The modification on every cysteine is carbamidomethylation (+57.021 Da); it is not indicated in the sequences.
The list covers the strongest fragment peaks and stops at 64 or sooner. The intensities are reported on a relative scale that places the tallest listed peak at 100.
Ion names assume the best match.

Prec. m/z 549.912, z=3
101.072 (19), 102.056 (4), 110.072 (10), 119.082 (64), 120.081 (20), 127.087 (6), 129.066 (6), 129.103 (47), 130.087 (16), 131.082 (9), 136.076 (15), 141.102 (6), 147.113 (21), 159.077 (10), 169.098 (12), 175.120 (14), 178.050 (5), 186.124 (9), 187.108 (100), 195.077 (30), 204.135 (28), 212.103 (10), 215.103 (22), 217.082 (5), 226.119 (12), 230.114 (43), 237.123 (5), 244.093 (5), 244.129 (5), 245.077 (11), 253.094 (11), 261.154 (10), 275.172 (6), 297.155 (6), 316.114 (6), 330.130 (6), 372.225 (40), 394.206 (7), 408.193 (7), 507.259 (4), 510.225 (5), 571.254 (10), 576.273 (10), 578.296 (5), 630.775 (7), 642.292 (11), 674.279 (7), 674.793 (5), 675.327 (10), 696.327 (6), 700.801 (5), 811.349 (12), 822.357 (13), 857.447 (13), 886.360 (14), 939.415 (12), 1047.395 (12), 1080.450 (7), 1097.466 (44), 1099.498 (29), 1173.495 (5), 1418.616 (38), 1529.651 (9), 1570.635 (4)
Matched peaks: 147.11 y1, 204.14 y2, 275.17 y3, 372.23 y4, 811.35 y8, 939.42 y9, 630.78 y12^2, 1418.62 y14, 230.11 b2, 129.10 y1-H2O, 130.09 y1-NH3, 186.12 y2-H2O, 187.11 y2-NH3, 700.80 y14-H2O^2, 1529.65 y15-NH3, 212.10 b2-H2O, 226.12 int PAG, 297.16 int QPA, 101.07 imm(Q), 120.08 imm(F)
Peptide: TQASSSFQDSSQPAGK + a sodium ion in place of a proton (+21.982 Da) (site open) - 90%
Source protein: 28S rRNA (cytosine(4447)-C(5))-methyltransferase (NOP2, P46087) | Position in protein: 670-685 | Organism: Homo sapiens | Neutral mass: 1646.714 Da

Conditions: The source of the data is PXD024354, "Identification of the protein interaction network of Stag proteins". The analysed material came from Homo sapiens. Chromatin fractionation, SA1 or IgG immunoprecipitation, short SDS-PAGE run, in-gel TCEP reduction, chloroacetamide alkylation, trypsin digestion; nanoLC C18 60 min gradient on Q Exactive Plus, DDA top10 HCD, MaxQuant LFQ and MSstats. Sample conditions: strain: HCT116 RAD21-mAID-mClover OsTIR1; material: chromatin-bound protein immunoprecipitate. Proteolytic enzyme: trypsin. Multiply charged fragments may be listed at their singly charged m/z, since the data were charge-deconvoluted.